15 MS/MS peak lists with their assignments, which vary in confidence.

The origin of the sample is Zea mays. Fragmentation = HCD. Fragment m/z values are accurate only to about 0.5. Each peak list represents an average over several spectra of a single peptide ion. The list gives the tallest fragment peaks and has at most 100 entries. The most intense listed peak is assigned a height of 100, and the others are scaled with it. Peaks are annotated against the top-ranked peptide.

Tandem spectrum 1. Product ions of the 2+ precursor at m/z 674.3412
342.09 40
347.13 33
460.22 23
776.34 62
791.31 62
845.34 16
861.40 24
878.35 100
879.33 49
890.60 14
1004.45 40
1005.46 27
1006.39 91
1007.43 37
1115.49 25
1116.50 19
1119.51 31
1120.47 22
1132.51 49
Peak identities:
347.13,y3
460.22,y4
776.34,y7
1004.45,y9
1005.46,y9 M+1
1115.49,y10-NH3
1116.50,y10-NH3 M+1
1132.51,y10
Ranking:
- SQQDINSDLSIK: 90%
Modifications: none | Calculated mass: 1346.6678 Da | Matched intensity: 36%

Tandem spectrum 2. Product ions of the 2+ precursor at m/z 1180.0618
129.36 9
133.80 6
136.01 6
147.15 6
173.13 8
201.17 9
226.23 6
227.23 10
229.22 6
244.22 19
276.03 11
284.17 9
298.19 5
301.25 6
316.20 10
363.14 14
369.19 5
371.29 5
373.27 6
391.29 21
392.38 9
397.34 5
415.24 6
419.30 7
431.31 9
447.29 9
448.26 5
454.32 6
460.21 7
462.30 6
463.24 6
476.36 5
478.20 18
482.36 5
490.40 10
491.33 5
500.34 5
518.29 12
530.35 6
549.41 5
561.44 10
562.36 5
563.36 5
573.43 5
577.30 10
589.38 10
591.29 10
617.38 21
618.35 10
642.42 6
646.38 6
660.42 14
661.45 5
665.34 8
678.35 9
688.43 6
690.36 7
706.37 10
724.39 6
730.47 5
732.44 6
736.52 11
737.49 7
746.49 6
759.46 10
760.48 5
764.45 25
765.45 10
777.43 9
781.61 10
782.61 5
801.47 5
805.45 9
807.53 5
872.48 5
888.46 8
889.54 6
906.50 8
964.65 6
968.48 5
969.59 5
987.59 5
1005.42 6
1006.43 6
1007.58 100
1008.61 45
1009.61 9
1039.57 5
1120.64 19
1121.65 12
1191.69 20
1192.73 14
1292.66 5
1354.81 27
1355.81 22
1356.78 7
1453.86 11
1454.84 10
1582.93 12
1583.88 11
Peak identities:
136.01,Y immonium
147.15,y1
173.13,a2
201.17,b2
226.23,y2-H2O
227.23,y2-NH3
244.22,y2
298.19,b3-H2O
316.20,b3
373.27,y3-H2O
391.29,y3
476.36,b4
490.40,y4
561.44,y5
563.36,b5
660.42,b6-H2O
661.45,b6-H2O M+1
678.35,b6
706.37,y6-H2O
724.39,y6
759.46,b7-H2O
760.48,b7-H2O M+1
764.45,y7-NH3
765.45,y7-NH3 M+1
777.43,b7
781.61,y7
782.61,y7 M+1
888.46,b8-H2O
906.50,b8
987.59,b9-H2O
1005.42,b9
1007.58,y9
1008.61,y9 M+1
1120.64,y10
1121.65,y10 M+1
1191.69,y11
1192.73,y11 M+1
1354.81,y12
1355.81,y12 M+1
1453.86,y13
1454.84,y13 M+1
1582.93,y14
1583.88,y14 M+1
Ranking:
- SIDC(+57.02)SDVEVYAIPEGYAVFPK: 99%
Modifications: carbamidomethylation on C4 | Calculated mass: 2358.1090 Da | Matched intensity: 58%

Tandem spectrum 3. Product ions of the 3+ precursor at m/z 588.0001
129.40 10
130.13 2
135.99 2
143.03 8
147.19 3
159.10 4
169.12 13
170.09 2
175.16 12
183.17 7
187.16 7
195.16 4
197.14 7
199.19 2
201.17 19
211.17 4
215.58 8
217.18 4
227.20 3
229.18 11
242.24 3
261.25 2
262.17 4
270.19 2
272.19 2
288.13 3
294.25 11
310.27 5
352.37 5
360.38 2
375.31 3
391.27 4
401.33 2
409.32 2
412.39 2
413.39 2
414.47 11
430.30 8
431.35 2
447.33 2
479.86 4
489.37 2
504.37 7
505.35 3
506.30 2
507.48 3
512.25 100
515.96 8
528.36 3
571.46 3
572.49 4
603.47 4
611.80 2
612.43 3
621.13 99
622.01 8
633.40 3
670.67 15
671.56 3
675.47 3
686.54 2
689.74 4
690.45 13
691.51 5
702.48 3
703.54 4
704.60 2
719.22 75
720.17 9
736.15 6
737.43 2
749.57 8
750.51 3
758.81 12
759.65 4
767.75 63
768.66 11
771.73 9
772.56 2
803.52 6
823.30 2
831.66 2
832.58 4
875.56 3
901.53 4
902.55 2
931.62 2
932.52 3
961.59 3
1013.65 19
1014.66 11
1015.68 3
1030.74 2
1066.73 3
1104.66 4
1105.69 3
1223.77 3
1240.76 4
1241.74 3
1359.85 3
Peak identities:
175.16,y1
201.17,a2
211.17,b2-H2O
215.58,y3++
229.18,b2
414.47,y11+++
430.30,y3
431.35,y3 M+1
512.25,y14+++
515.96,y9++
572.49,y10++
621.13,y11++
670.67,y12++
703.54,y6
704.60,y6 M+1
719.22,y13++
758.81,y14-H2O++ or y14-NH3++
767.75,y14++
831.66,b8
931.62,y8
1013.65,y9-NH3
1014.66,y9-NH3 M+1
1030.74,y9
1240.76,y11
1241.74,y11 M+1
Ranking:
- VEPPVPIVVEASDVRR: 99%
Modifications: none | Calculated mass: 1760.9785 Da | Matched intensity: 61%

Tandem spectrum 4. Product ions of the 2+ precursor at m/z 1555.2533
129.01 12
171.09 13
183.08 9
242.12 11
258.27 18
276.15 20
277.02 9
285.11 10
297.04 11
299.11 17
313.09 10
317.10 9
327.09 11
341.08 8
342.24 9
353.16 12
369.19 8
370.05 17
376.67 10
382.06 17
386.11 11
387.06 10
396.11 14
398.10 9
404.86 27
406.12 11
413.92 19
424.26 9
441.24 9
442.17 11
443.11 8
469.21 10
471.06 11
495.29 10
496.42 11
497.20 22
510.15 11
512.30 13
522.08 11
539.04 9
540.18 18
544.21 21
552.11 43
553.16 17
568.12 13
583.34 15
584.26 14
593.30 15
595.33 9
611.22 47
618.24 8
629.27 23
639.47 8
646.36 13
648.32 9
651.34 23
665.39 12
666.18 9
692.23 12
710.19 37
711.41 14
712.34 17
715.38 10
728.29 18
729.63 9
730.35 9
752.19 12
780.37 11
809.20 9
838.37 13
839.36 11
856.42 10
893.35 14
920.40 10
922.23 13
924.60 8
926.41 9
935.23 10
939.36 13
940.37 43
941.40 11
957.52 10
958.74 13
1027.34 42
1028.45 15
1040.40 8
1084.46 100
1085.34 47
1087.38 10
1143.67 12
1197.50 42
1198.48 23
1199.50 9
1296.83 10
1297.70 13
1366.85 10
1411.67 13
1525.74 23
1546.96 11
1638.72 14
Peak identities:
129.01,y1-H2O
171.09,b2
242.12,b3
276.15,y2
285.11,a4
313.09,b4
386.11,a5
396.11,b5-H2O
471.06,b6
510.15,b7-H2O
552.11,y4
553.16,y4 M+1
611.22,b8-H2O
629.27,b8
651.34,y5
710.19,b9-H2O
728.29,b9
780.37,y6
838.37,b10-H2O
856.42,b10
926.41,y16++
939.36,b11-H2O
940.37,y7
941.40,y7 M+1
957.52,b11
1027.34,y8
1028.45,y8 M+1
1084.46,y9
1085.34,y9 M+1
1143.67,b13
1197.50,y10
1198.48,y10 M+1
1411.67,y12
1525.74,y13
1638.72,y14
Ranking:
- VAAATGGTVQTSVN(+0.98)NVINDVLGSC(+57.02)EVFEEK: 60%
- VAAATGGTVQTSVNN(+0.98)VINDVLGSC(+57.02)EVFEEK: 35%

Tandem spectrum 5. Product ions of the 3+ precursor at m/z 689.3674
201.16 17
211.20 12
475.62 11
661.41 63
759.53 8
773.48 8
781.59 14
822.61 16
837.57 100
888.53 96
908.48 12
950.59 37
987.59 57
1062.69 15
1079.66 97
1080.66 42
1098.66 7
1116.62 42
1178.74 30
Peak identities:
475.62,b10++
661.41,y5
837.57,b9
888.53,y7
950.59,b10
987.59,y8
1062.69,b11-NH3
1079.66,b11
1080.66,b11 M+1
1098.66,y9-H2O
1116.62,y9
1178.74,b12
Ranking:
- RVPLAAGDGLEVVQEEVER: 90%
Modifications: none | Calculated mass: 2065.0804 Da | Matched intensity: 87%

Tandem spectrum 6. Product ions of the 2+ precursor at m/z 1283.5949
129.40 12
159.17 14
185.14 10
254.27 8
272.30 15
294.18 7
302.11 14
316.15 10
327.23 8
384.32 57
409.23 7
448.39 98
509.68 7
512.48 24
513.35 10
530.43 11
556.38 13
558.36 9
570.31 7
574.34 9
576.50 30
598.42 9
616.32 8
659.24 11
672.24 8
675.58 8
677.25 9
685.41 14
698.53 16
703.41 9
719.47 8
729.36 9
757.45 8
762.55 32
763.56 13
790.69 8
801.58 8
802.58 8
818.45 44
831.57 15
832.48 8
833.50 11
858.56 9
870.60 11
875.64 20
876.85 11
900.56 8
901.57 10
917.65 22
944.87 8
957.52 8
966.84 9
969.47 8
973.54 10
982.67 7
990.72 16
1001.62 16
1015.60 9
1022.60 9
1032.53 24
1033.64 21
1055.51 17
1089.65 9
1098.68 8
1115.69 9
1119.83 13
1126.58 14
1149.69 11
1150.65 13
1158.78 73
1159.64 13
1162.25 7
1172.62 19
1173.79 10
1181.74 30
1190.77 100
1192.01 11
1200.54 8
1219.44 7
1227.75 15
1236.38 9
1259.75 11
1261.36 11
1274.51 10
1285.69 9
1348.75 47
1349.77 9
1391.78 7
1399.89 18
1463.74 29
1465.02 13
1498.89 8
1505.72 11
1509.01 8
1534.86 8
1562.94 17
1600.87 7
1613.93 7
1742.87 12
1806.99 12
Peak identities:
159.17,a2
294.18,y2
448.39,y4
558.36,y5-H2O
576.50,y5
675.58,y6
762.55,y7
763.56,y7 M+1
875.64,y8
990.72,y9
1098.68,y21++
1119.83,y10
1181.74,y23-H2O++
1190.77,y11
1348.75,y13
1349.77,y13 M+1
1463.74,y14
1562.94,y15
1806.99,y17
Ranking:
- SVPSSSNTEDVDGTAEDISVKPGM(+15.99)K: 99%
Modifications: oxidation on M24 | Calculated mass: 2565.1752 Da | Matched intensity: 33%

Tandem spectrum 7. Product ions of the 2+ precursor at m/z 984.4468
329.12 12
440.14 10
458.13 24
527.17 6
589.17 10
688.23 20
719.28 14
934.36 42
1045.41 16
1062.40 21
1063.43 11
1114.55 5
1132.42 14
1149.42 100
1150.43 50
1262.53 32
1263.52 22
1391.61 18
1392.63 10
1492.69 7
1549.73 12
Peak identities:
458.13,b5-H2O
688.23,b7-H2O
719.28,y6
934.36,y8
1045.41,y9-NH3
1062.40,y9
1063.43,y9 M+1
1132.42,y10-NH3
1149.42,y10
1150.43,y10 M+1
1262.53,y11
1263.52,y11 M+1
1391.61,y12
1392.63,y12 M+1
1492.69,y13
1549.73,y14
Ranking:
- VMTSGTEISQTNDNVEDK: 90%
Modifications: none | Calculated mass: 1966.8790 Da | Matched intensity: 91%

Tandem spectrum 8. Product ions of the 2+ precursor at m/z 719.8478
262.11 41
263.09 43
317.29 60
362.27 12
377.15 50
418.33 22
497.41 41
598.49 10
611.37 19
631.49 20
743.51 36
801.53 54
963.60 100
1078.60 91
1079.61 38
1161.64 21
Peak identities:
317.29,y3
418.33,y4
497.41,y5-H2O
611.37,a5
743.51,y7
963.60,y9
1078.60,y10
1079.61,y10 M+1
Ranking:
- VNM(+15.99)DYGLDPTIGK: 90%
Modifications: oxidation on M3 | Calculated mass: 1437.6810 Da | Matched intensity: 62%

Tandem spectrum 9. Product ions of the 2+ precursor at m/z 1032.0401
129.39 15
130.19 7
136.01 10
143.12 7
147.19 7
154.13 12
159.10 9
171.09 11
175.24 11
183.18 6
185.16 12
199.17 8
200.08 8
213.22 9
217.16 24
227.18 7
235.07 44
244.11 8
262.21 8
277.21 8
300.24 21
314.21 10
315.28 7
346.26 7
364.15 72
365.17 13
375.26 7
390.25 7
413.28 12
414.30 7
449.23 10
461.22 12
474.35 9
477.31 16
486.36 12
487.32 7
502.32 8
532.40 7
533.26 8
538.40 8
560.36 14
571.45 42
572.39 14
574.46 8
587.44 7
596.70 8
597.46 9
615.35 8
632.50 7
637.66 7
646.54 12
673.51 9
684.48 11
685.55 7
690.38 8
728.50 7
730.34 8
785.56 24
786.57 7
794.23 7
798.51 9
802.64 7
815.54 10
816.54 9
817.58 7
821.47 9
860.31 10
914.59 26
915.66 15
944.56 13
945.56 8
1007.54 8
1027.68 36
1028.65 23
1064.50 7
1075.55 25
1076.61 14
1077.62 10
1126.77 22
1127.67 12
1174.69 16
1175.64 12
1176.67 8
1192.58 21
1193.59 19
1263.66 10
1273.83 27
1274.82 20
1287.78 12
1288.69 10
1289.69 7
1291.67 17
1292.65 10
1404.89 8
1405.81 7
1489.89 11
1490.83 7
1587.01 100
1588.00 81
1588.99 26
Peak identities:
175.24,y1
217.16,b2-H2O
235.07,b2
244.11,y2-H2O
262.21,y2
346.26,b3-H2O
364.15,b3
365.17,b3 M+1
375.26,y3
449.23,a4
474.35,y4
477.31,b4
571.45,y5
572.39,y5 M+1
574.46,b5
637.66,y11++
684.48,y6
785.56,y7
786.57,y7 M+1
794.23,y14++
914.59,y8
915.66,y8 M+1
1027.68,y9
1028.65,y9 M+1
1126.77,y10
1127.67,y10 M+1
1273.83,y11
1274.82,y11 M+1
1489.89,y13
1490.83,y13 M+1
1587.01,y14
1588.00,y14 M+1
Ranking:
- SM(+15.99)ELPSEFVIETLPVISR: 99%
Modifications: oxidation on M2 | Calculated mass: 2062.0656 Da | Matched intensity: 51%

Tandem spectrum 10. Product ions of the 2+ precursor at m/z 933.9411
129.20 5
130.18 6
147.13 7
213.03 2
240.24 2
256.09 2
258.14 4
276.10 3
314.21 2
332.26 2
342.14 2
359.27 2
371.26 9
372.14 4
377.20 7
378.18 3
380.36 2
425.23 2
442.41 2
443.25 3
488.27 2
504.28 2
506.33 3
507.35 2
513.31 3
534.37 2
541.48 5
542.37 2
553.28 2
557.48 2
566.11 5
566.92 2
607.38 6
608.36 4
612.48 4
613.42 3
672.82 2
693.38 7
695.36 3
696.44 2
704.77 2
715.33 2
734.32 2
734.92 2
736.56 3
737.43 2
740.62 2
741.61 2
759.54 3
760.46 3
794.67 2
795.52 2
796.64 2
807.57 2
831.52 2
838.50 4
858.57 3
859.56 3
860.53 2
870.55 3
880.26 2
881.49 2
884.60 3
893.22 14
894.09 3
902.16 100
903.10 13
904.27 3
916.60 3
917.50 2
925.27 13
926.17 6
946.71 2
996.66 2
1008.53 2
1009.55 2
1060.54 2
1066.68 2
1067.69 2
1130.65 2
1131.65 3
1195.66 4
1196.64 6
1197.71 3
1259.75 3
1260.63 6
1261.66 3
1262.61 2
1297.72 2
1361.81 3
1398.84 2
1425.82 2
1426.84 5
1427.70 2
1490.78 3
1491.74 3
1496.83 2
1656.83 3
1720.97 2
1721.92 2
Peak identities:
130.18,y1-NH3
147.13,y1
258.14,y2-H2O
276.10,y2
371.26,b3
377.20,y3
425.23,b4-NH3
442.41,b4
506.33,y4
513.31,a5
541.48,b5
542.37,b5 M+1
607.38,y5
612.48,b6
759.54,b7
858.57,b8
925.27,parent-H2O++
1060.54,b10
1131.65,b11
1260.63,b12
1261.66,b12 M+1
1361.81,b13
1490.78,b14
1491.74,b14 M+1
1496.83,y14
Ranking:
- RVDAVAM(+15.99)VSN(+0.98)AETETEK: 99%
Modifications: oxidation on M7 and deamidation on N10 | Calculated mass: 1865.8677 Da | Matched intensity: 26%

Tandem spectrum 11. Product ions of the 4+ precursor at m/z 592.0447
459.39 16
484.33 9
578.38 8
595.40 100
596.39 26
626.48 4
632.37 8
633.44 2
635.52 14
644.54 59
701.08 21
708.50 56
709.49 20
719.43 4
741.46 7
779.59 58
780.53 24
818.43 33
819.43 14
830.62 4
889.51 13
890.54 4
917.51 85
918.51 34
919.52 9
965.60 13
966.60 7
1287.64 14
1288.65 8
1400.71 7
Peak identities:
459.39,b8++
595.40,y5
596.39,y5 M+1
632.37,b5
633.44,b5 M+1
635.52,b12-H2O++
644.54,b12++
701.08,b13++
708.50,y6
709.49,y6 M+1
779.59,y7
780.53,y7 M+1
818.43,b7
819.43,b7 M+1
889.51,a8
917.51,b8
918.51,b8 M+1
965.60,y8
966.60,y8 M+1
1287.64,b12
1288.65,b12 M+1
1400.71,b13
Ranking:
- VHEHEADVPASDLWAIYGSLR: 90%
Modifications: none | Calculated mass: 2364.1499 Da | Matched intensity: 93%

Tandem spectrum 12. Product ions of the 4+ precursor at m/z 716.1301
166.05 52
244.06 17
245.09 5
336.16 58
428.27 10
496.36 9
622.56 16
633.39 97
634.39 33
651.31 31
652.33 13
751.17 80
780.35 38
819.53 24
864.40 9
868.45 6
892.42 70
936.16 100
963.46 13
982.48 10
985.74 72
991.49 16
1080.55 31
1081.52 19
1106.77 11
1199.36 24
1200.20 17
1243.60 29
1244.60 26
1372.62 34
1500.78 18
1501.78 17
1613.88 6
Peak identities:
336.16,b3
496.36,b9++
622.56,y10++
633.39,y5
634.39,y5 M+1
651.31,b6
652.33,b6 M+1
751.17,y12++
864.40,a8
892.42,b8
936.16,y15++
963.46,a9
985.74,y16++
991.49,b9
1080.55,y9
1081.52,y9 M+1
1199.36,y20++
1243.60,y10
1244.60,y10 M+1
1372.62,y11
1500.78,y12
1501.78,y12 M+1
1613.88,y13
Ranking:
- VHVEADQIVAWLKEYFDGKLTPFR: 90%
Modifications: none | Calculated mass: 2860.4912 Da | Matched intensity: 81%

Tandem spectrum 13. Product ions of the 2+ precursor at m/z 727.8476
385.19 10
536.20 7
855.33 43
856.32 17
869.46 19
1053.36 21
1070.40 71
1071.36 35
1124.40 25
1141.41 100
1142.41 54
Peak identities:
385.19,b4
536.20,y8++
855.33,y6
856.32,y6 M+1
1053.36,y8-NH3
1070.40,y8
1071.36,y8 M+1
1124.40,y9-NH3
1141.41,y9
1142.41,y9 M+1
Ranking:
- SLIANTC(+57.02)C(+57.02)FVNR: 90%
Modifications: carbamidomethylation on C7 and carbamidomethylation on C8 | Calculated mass: 1453.6806 Da | Matched intensity: 95%

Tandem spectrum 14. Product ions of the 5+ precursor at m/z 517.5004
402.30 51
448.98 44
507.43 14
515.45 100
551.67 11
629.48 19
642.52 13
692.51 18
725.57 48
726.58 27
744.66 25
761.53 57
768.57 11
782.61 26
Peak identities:
402.30,y3
448.98,y9++
507.43,a5
515.45,y4
725.57,y6
726.58,y6 M+1
761.53,b23+++
782.61,y7
Ranking:
- VAQHVVDVLRPVSADTGGGPLLVRK: 90%
Modifications: none | Calculated mass: 2582.4657 Da | Matched intensity: 79%

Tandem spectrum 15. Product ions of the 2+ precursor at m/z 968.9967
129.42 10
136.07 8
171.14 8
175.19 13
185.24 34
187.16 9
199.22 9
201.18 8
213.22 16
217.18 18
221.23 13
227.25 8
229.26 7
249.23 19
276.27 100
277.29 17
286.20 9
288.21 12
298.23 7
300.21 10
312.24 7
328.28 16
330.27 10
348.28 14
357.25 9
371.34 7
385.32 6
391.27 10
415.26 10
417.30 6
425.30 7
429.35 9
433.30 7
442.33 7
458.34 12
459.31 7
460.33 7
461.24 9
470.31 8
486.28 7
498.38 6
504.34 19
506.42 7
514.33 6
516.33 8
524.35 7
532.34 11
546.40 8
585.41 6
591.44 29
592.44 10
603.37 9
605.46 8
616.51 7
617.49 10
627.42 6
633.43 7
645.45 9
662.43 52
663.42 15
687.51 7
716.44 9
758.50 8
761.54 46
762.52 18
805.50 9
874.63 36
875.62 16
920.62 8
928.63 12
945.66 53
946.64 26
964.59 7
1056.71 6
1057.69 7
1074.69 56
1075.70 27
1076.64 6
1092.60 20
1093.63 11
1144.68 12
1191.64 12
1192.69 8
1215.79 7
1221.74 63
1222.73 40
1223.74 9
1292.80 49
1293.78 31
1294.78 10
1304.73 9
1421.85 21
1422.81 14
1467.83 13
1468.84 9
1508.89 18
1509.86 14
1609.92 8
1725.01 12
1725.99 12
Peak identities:
175.19,y1
185.24,a2
213.22,b2
276.27,y2
300.21,a3
328.28,b3
391.27,y3
429.35,b4
486.28,y4-H2O
498.38,b5-H2O
504.34,y4
516.33,b5
591.44,y5
592.44,y5 M+1
617.49,a6
627.42,b6-H2O
645.45,b6
662.43,y6
663.42,y6 M+1
716.44,b7
761.54,y7
762.52,y7 M+1
805.50,y15++
874.63,y8
875.62,y8 M+1
928.63,y9-NH3
945.66,y9
946.64,y9 M+1
964.59,a9
1056.71,y10-H2O
1057.69,y10-NH3
1074.69,y10
1075.70,y10 M+1
1221.74,y11
1222.73,y11 M+1
1292.80,y12
1293.78,y12 M+1
1421.85,y13
1422.81,y13 M+1
1508.89,y14
1509.86,y14 M+1
1609.92,y15
1725.01,y16
1725.99,y16 M+1
Ranking:
- VIDTSEAFEALVASLDTR: 99%
Modifications: none | Calculated mass: 1935.9789 Da | Matched intensity: 66%